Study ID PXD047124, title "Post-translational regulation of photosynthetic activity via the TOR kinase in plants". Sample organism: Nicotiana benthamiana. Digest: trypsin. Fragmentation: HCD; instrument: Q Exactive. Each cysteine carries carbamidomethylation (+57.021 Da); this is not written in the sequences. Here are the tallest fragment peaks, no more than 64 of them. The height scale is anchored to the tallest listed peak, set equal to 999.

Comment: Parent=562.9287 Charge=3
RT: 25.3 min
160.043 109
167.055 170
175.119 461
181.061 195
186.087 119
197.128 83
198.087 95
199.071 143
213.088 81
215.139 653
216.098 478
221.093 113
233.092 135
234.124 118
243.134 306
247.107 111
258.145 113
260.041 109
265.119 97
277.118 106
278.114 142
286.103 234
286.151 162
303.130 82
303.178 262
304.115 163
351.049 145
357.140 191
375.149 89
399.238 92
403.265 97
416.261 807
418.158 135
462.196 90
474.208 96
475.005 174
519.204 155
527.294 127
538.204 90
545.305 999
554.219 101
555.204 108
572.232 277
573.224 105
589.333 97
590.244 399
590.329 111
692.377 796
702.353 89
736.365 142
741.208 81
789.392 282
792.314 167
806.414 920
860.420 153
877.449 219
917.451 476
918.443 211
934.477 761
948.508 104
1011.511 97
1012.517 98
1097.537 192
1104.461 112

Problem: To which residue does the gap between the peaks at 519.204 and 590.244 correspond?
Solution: The gap comes to 71.040. The residue that fits is alanine (A), residue mass 71.037.

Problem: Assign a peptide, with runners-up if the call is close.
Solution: SQSDTAYGANFELQR
Assignment confidence: 99%

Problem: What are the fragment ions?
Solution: 175.119 is y1, 303.178 is y2, 416.261 is y3, 545.305 is y4, 692.377 is y5, 806.414 is y6, 877.449 is y7, 934.477 is y8, 1097.537 is y9, 216.098 is b2, 303.130 is b3, 418.158 is b4, 519.204 is b5, 590.244 is b6, 286.151 is y2-NH3, 399.238 is y3-NH3, 527.294 is y4-H2O, 789.392 is y6-NH3, 860.420 is y7-NH3, 917.451 is y8-NH3, 198.087 is b2-H2O, 199.071 is b2-NH3, 286.103 is b3-NH3, 572.232 is b6-H2O, 573.224 is b6-NH3, 792.314 is b8-H2O, 186.087 is internal-AN, 221.093 is internal-YG, 277.118 is internal-FE, 304.115 is internal-SDT, 375.149 is internal-SDTA, 462.196 is internal-ANFE
Probably mixed in: LEYNYNSHNVYIM[+15.9949]ADKQK/4 at m/z 562.27, with 243.134 is b2, 403.265 is y3, 589.333 is y5, 736.365 is y6, 1012.517 is y8